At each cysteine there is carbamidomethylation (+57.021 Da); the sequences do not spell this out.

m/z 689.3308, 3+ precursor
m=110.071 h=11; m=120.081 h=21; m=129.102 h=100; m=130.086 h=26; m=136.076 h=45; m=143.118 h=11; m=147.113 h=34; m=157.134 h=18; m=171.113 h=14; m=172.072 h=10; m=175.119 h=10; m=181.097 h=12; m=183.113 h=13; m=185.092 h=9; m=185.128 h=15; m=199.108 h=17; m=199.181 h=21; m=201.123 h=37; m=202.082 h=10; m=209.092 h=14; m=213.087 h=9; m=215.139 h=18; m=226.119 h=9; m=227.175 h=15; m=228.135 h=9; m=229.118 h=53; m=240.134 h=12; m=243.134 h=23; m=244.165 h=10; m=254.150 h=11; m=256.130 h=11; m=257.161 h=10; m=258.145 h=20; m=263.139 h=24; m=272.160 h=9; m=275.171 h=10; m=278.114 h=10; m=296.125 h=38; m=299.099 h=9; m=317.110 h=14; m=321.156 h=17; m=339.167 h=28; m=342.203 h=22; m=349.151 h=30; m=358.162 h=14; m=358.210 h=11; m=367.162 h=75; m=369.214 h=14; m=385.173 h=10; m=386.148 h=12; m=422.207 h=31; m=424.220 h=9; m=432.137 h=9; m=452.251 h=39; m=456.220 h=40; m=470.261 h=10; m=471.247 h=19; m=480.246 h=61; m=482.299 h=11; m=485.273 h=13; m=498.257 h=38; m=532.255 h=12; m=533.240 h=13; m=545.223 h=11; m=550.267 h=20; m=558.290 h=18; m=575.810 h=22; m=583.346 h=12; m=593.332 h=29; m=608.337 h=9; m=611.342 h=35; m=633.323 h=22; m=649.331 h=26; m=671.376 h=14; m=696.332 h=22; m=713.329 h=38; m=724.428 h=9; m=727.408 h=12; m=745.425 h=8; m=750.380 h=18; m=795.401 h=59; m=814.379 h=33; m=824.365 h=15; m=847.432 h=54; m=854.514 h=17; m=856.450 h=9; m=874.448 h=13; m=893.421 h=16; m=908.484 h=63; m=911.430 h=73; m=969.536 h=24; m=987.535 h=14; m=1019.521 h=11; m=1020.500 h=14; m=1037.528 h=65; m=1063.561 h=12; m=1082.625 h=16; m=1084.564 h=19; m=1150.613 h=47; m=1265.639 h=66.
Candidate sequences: {"EPSAIIIDSNDPTYQM[Oxidation]QK": "very high"}
Precursor mass error: +1.5 ppm
Bond coverage: 11 of 17
Precursor neutral mass: 2064.971 Da
Peak assignments: 129.102 [y1-H2O]; 367.162 [b4-H2O]; 911.430 [y7]; 480.246 [b5-H2O]; 847.432 [y7-CH4SO]; 136.076 [imm. Y]; 456.220 [y7(2+)]; 713.329 [y5]; 498.257 [b5]; 296.125 [b3-H2O]; 611.342 [b6]; 147.113 [y1]; 814.379 [y6]; 422.207 [y3]; 593.332 [b6-H2O]; 649.331 [y5-CH4SO]; 130.086 [y1-NH3]; 342.203 [int(IID)]; 258.145 [y2-NH3]; 550.267 [y4]; 750.380 [y6-CH4SO]; 199.108 [a2]; 893.421 [y7-H2O]; 209.092 [b2-H2O]; 317.110 [int(DSN)]; 369.214 [int(PSAI)]; 533.240 [y4-NH3]; 532.255 [y4-H2O]; 583.346 [a6]; 482.299 [int(PSAII)]; 256.130 [int(PSA)]; 358.210 [y3-CH4SO]; 254.150 [int(SAI-H2O)]; 275.171 [y2]; 470.261 [a5]; 257.161 [y2-H2O]; 385.173 [b4]; 432.137 [int(DSND)]; 272.160 [int(SAI)]; 299.099 [int(DSN-H2O)]; 424.220 [y7-CH4SO(2+)]; 724.428 [b7]

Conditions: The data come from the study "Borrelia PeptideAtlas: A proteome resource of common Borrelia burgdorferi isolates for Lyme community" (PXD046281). Material from Borreliella burgdorferi was analysed.